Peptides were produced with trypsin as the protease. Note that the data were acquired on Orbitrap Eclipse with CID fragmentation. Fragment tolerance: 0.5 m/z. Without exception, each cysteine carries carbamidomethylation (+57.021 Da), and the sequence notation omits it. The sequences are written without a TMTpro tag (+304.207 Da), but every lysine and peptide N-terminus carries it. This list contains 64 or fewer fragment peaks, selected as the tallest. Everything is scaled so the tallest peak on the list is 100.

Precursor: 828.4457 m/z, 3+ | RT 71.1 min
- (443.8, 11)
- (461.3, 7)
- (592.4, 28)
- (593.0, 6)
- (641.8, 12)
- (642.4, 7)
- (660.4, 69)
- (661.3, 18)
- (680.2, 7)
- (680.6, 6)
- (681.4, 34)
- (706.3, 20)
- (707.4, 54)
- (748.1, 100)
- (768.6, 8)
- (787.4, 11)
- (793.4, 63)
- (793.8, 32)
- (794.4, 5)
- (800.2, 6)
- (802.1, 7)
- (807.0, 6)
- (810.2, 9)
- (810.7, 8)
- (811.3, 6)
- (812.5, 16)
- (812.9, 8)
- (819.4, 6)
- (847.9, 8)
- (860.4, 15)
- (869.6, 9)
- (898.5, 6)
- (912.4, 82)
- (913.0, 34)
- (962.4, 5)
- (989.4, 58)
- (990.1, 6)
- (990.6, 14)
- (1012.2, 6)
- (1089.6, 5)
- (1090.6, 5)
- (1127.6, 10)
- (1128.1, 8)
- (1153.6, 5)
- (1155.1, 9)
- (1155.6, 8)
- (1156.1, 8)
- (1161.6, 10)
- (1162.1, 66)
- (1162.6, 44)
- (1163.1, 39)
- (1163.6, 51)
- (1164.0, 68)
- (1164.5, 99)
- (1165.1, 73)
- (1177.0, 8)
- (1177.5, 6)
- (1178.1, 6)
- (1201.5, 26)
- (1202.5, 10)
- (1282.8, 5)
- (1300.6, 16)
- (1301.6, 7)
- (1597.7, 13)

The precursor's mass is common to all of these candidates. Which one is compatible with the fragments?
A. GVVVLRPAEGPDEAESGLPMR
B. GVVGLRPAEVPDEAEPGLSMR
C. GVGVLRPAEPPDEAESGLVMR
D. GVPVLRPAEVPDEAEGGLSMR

Best fit: B

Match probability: 0.99
Interpreted peaks:
- 748.1: b12++
- 912.4: b15++
- 660.4: y6
- 989.4: y9
- 681.4: b11-H2O++
- 592.4: b9++ or y11-H2O++
- 1201.5: y11
- 706.3: y13-H2O++
- 661.3: y6 isotope
- 812.5: b13++
- 1300.6: y12
- 860.4: y8
- 1597.7: y15
- 641.8: b10++ or y12-H2O++
- 443.8: b6++
- 1202.5: y11 isotope
- 869.6: b6-NH3
- 1155.1: b20++
- 847.9: b14++
- 461.3: b2
- 1301.6: y12 isotope
- 1012.2: y19++
- 1089.6: b19++
- 1282.8: b10
- 962.4: y18++